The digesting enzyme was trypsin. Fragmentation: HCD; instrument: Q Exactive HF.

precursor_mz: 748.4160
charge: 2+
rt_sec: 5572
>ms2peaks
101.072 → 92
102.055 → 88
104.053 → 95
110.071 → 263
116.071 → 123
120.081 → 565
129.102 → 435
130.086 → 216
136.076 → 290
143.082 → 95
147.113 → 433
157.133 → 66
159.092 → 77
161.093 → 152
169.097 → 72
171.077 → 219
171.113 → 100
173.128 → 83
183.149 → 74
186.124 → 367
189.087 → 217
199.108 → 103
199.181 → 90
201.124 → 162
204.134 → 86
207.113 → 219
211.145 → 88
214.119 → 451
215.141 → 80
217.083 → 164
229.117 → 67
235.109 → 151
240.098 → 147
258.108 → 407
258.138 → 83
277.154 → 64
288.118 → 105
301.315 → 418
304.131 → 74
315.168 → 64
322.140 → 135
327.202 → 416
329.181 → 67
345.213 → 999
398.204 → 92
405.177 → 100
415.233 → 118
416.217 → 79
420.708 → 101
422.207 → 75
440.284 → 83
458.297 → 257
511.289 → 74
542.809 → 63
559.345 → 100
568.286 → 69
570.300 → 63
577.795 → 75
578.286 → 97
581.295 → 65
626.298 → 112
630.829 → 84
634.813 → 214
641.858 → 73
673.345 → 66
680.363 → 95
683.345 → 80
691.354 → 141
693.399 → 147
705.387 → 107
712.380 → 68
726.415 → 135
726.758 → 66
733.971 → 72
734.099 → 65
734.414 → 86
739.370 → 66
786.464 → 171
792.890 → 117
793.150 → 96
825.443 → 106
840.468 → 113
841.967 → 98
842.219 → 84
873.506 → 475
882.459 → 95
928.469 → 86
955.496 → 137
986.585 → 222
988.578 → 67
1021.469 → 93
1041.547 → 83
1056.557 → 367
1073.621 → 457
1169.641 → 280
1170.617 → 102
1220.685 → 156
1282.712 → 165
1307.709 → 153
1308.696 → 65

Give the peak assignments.
imm. F = 120.08 | y1-H2O = 129.10 | y1-NH3 = 130.09 | y1 = 147.11 | a2 = 186.12 | b2 = 214.12 | b3 = 327.20 | b4 = 440.28 | y11^2 = 641.86 | y6 = 693.40 | y7 = 840.47 | y8 = 955.50 | y9 = 1056.56 | y10 = 1169.64 | y11 = 1282.71

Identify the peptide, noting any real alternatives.
1. NVLITDFFGSVRK - 0.99